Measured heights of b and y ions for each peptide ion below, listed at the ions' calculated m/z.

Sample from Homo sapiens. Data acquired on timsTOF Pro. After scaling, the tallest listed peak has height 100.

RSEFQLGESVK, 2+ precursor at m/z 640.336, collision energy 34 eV
520.251	43	b4
632.361	65	y6
648.310	100	b5
760.420	55	y7
761.394	62	b6
818.416	17	b7
947.458	48	b8
1034.490	8	b9
1133.559	43	b10

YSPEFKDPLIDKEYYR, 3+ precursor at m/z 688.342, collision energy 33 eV
379.695	81	y5²⁺
501.246	13	y3
598.819	87	y9²⁺
630.288	100	y4
720.380	97	y11²⁺
758.383	29	y5
793.914	40	y12²⁺
858.436	86	y13²⁺
867.388	11	b7
873.410	49	y6
906.962	66	y14²⁺
986.494	76	y7
1196.631	46	y9
1305.636	41	b11

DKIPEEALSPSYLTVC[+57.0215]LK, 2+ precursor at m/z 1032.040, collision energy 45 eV
357.213	100	b3
733.428	48	y6
783.388	30	b7
896.491	69	y7
983.504	59	b9
983.523	71	y8
1080.576	41	y9
1167.589	20	b11
1167.608	42	y10
1280.692	46	y11

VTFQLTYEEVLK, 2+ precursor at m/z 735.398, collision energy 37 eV
359.265	45	y3
476.250	48	b4
488.308	65	y4
589.334	69	b5
617.350	61	y5
690.382	42	b6
780.414	67	y6
853.445	40	b7
881.461	100	y7
994.546	57	y8
1122.604	48	y9
1269.672	47	y10

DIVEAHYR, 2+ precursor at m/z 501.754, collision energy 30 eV
338.182	42	y2
475.241	44	y3
546.278	100	y4
675.321	98	y5
774.389	55	y6

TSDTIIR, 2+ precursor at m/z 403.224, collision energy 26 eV
304.114	100	b3
401.287	37	y3
502.335	43	y4
518.246	62	b5
617.362	92	y5
704.394	74	y6

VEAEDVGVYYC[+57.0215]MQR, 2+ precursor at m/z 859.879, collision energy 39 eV
429.198	48	b4
434.218	50	y3
544.225	68	b5
594.249	63	y4
643.293	53	b6
700.315	57	b7
757.312	48	y5
799.383	42	b8
920.375	96	y6
962.447	39	b9
1019.444	30	y7
1076.465	100	y8
1125.510	31	b10
1175.534	6	y9
1285.541	16	b11
1290.561	36	y10
1490.640	28	y12

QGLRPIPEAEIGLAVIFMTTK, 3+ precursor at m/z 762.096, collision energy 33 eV
480.249	60	y4
546.296	44	b10²⁺
602.838	100	b11²⁺
627.317	5	y5
631.349	40	b12²⁺
665.409	54	b6
723.409	59	b14²⁺
740.401	42	y6
772.943	70	b15²⁺
839.470	34	y7
891.505	13	b8
910.507	70	y8
962.542	36	b9
1023.591	30	y9
1080.612	43	y10
1091.584	5	b10
1193.696	20	y11
1261.690	40	b12

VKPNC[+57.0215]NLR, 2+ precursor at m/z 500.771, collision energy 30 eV
402.246	22	y3
562.277	30	y4
676.320	30	y5
773.372	100	y6
901.467	23	y7

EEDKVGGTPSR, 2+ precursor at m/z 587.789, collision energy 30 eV
359.204	52	y3
374.119	41	b3
460.251	28	y4
517.273	72	y5
574.294	100	y6
601.283	47	b5
673.363	79	y7
801.458	28	y8
916.485	49	y9

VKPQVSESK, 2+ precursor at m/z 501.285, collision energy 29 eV
450.219	66	y4
453.282	14	b4
549.288	72	y5
677.346	54	y6
774.399	100	y7
855.457	45	b8

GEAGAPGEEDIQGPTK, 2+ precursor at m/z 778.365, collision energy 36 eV
258.108	100	b3
386.167	60	b5
402.235	17	y4
483.220	22	b6
530.293	44	y5
643.377	37	y6
758.404	28	y7
798.326	39	b9
887.447	30	y8
913.353	38	b10
1016.490	56	y9
1026.438	30	b11
1073.511	32	y10
1154.496	19	b12
1170.564	99	y11
1241.601	26	y12
1369.659	37	y14